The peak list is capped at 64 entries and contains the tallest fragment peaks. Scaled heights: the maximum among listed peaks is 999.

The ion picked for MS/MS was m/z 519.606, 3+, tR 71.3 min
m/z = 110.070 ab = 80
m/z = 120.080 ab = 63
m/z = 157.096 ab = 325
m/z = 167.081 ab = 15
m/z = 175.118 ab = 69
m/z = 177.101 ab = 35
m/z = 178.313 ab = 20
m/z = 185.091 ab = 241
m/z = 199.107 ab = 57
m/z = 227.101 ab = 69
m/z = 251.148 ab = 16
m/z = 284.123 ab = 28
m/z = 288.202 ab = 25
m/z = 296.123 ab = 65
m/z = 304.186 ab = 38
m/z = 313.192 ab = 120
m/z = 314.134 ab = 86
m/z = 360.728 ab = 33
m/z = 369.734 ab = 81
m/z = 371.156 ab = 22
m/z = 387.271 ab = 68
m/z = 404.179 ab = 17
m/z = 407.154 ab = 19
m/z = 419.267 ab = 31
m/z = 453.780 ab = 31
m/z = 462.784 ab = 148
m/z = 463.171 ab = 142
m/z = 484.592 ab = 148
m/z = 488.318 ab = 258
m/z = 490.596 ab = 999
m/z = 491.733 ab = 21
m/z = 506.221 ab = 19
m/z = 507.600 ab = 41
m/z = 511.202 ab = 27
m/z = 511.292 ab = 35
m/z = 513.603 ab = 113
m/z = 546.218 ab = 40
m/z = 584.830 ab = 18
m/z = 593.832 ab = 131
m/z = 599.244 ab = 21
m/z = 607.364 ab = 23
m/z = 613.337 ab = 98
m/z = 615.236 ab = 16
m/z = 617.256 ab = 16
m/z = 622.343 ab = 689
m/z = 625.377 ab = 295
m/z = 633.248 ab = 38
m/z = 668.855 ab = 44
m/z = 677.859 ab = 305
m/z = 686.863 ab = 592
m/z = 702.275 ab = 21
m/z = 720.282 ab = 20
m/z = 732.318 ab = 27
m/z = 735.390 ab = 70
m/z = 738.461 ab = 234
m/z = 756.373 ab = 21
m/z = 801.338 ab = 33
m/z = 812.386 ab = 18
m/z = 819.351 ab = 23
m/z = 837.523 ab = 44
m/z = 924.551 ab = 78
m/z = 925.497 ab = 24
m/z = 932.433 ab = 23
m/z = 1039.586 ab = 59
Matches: {"SPEGFDSVLHTVIR": "99%"}
Modifications: none | Formula: C69H109N19O22 | Share of listed intensity explained: 89% | Backbone bonds with an ion: 13 of 13 | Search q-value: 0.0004 | Precursor neutral mass: 1555.796 Da | Residues the ladder does not order: none
Marked peaks: y13+++ (490.596) | y11++ (622.343) | y12++ (686.863) | a2 (157.096) | y12-H2O++ (677.859) | y5 (625.377) | y4 (488.318) | b2 (185.091) | y6 (738.461) | y8++ (462.784) | y10++ (593.832) | y5++ (313.192) | precursor-H2O+++ (513.603) | y11-H2O++ (613.337) | b3 (314.134) | y6++ (369.734) | immonium H (110.070) | y13++ (735.390) | y1 (175.118) | int PE (227.101) | y3 (387.271) | b3-H2O (296.123) | immonium F (120.080) | y9 (1039.586) | int PE-CO (199.107) | y7 (837.523) | int PEGFD (546.218) | y5-H2O++ (304.186) | b6 (633.248) | y9-H2O++ (511.292) | y6-H2O++ (360.728) | b8-H2O (801.338) | y7++ (419.267) | y8-H2O++ (453.780) | int PEG (284.123) | y2 (288.202) | b8 (819.351) | b9 (932.433) | y5-H2O (607.364) | b4 (371.156) | b7-H2O (702.275) | b7 (720.282) | int GFDS (407.154) | y10-H2O++ (584.830) | int LH (251.148) | b6-H2O (615.236) | b2-H2O (167.081)

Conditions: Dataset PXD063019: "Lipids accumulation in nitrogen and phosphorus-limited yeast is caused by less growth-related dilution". Species in the dataset: Yarrowia lipolytica and Rhodotorula toruloides. Sample details: strain: IFO0880; material: cells; method: label-free data-dependent acquisition, Orbitrap Fusion Lumos. Proteolytic enzyme: trypsin. The method of fragmentation was HCD.